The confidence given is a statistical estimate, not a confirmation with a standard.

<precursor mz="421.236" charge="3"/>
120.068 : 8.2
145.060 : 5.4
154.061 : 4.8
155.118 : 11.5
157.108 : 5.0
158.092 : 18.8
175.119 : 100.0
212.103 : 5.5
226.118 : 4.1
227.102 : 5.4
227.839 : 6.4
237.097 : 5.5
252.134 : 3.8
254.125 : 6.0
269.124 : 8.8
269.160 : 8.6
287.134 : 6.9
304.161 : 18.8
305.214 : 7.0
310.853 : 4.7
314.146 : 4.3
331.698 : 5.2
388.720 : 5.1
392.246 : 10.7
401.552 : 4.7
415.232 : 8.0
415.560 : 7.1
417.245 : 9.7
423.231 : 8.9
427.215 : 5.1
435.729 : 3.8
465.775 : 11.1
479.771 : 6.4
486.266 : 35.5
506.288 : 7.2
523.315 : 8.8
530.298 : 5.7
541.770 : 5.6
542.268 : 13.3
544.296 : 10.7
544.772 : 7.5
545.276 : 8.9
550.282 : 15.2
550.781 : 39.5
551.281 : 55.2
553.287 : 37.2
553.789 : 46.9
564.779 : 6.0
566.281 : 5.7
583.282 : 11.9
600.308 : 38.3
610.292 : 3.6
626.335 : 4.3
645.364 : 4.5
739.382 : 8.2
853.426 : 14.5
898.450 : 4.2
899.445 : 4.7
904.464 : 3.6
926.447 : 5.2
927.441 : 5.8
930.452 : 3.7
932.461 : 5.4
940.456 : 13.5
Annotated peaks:
175.119  y1 +R
304.161  y2 +E
417.245  y3 +I
486.266  y4 +S(-18.01)
600.308  y5 +N
435.729  y7 2+ +NR
392.246  b1 +(+304.21)-S
506.288  b2 +N
331.698  b3 2+ +R
388.720  b4 2+ +N
423.231  b5 2+ +S(-18.01)
479.771  b6 2+ +I
544.296  b7 2+ +E
157.108  y1-H2O
158.092  y1-NH3
287.134  y2-NH3
583.282  y5-NH3
739.382  y6-NH3
853.426  y7-NH3
427.215  y7-NH3 2+
645.364  b3-NH3
415.232  p-H2O 3+
415.560  p-NH3 3+
305.214  whole tag
Assignment: (+304.21)-SNRNS(-18.01)IER
Certainty: 0.90
PTMs: a TMTpro tag on the N-terminus and dehydration on S5; Formula: C45[13C]7H89N17[15N]2O17; Calculated mass: 1260.6859 Da; Cleavages seen: 7 of 7; From protein: Arginine/serine-rich protein PNISR (PNISR, Q8TF01); Protein positions: 597-604; Organism: Homo sapiens; Observed mass: 1260.686 Da

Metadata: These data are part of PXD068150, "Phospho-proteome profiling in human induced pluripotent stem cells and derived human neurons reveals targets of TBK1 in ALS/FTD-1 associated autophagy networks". Organism(s): Homo sapiens. Experimental condition: method: TMTpro 18-plex, Orbitrap HCD MS2. Digestion was done with trypsin. Precursors were fragmented using HCD.